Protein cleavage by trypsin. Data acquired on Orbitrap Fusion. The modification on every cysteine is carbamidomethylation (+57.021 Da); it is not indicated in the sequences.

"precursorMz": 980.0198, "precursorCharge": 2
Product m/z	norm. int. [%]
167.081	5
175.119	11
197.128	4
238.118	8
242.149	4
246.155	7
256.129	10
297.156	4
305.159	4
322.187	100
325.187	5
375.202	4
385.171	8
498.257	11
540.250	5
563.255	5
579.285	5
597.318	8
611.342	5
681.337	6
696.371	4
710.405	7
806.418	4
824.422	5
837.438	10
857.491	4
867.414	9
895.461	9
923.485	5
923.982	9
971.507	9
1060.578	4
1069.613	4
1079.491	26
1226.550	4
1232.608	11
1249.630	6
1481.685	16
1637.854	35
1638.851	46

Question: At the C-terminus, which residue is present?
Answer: Residue: arginine (R).

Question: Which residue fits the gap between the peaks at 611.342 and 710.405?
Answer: The distance between the peaks is 99.063, which fits the residue mass of valine (V), 99.068.

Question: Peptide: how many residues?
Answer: Peptide length = 17 residues.

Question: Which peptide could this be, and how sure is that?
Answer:
  IPTGEIVPVTDRPFDFR	99%

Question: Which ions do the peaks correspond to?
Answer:
y(1) 175.119
y(2) 322.187
y(5) 681.337
y(6) 837.438
y(10) 1249.630
y(14)^2+ 824.422
y(16)^2+ 923.485
b(5) 498.257
b(6) 611.342
b(7) 710.405
b(15) 1637.854
y(2)-NH3 305.159
y(10)-NH3 1232.608
precursor-NH3^2+ 971.507
internal-VP 197.128
internal-PTG-H2O 238.118
internal-PTG 256.129
internal-PTGE 385.171
y(16)^2+ isotope 923.982
b(15) isotope 1638.851

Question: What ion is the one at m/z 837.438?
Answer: The ion y(6) gives the peak at m/z 837.438; it corresponds to the last 6 residues (RPFDFR), charge 1+.

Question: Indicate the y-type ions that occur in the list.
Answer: y1, y2, y5, y6, y10, y14 and y16.